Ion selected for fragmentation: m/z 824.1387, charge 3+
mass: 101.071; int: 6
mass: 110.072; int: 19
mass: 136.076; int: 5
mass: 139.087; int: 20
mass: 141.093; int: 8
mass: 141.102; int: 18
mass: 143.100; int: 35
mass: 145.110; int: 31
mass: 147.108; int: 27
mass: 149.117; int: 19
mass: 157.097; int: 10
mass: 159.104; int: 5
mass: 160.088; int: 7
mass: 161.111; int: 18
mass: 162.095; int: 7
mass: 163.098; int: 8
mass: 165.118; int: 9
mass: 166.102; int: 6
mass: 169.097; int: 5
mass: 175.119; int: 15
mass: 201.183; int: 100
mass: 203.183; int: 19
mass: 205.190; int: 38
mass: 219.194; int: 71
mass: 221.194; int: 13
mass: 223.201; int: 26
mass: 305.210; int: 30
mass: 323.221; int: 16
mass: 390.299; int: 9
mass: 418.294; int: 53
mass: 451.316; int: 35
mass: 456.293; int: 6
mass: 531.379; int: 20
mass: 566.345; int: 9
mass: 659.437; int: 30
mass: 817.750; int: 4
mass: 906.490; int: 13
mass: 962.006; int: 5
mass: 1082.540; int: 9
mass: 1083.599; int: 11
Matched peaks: 101.07 -> imm(Q); 110.07 -> imm(H); 305.21 -> tag ion; 390.30 -> a1; 418.29 -> b1; 451.32 -> y1; 531.38 -> b2; 566.35 -> y2; 659.44 -> b3; 906.49 -> y10²⁺; 962.01 -> y11-NH3²⁺
What it could be:
* (itraq8)-ILQPFDDTTHK(itraq8)DK(itraq8), 90%
Share of listed intensity explained: 29%; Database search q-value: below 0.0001; Protein match: Apolipoprotein A-I-1-like (A0A3Q1F658); Residues: 41-53; Protein's organism: Acanthochromis polyacanthus; Order not fixed by the main ion series: P4-K11

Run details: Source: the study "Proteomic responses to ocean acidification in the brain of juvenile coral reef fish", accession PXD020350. The biological material was derived from Acanthochromis polyacanthus. The study examines how elevated CO2 (short-term, long-term developmental and inter-generational exposure) affects the brain proteome of 5-week-old juvenile spiny damselfish whose parents were either behaviourally sensitive or tolerant to elevated CO2. Pools of three brains per treatment and parental phenotype were labelled with iTRAQ 8-plex, giving two experiments (two family lines) each mixing four CO2 treatments for two parental phenotypes. Recorded for this sample: material: whole brain; time: juvenile, 5 weeks old; extract: protein, tryptic peptides, SCX fractionated; mixed channels: control and elevated CO2 (short-term, long-term, inter-generational) for sensitive and tolerant parental phenotypes. Digestion was done with trypsin. Spectra were acquired on Q Exactive HF.